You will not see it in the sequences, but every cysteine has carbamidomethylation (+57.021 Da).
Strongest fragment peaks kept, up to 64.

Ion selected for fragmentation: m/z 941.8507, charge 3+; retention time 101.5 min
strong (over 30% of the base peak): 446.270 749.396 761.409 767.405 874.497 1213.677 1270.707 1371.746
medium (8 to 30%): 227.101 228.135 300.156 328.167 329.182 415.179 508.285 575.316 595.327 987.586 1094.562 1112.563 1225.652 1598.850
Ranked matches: {"SLVHASTAPFTINLTGPELLSVESIAR": "99%"}
Error: +4.4 ppm
What each peak is:
227.10  internal-PE
228.14  internal-IN
329.18  y6-NH3++
446.27  y4
508.29  b5
575.32  y5
595.33  b6
749.40  b8-H2O
761.41  y7
767.41  b8
874.50  y8
987.59  y9
1094.56  b11-H2O
1112.56  b11
1213.68  y11
1225.65  b12
1270.71  y12
1371.75  y13
1598.85  y15

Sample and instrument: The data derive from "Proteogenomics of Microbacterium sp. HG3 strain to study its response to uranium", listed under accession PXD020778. Derived from Microbacterium sp. Sample details: strain: HG3. The digesting enzyme was trypsin. The spectra were recorded on Q Exactive HF.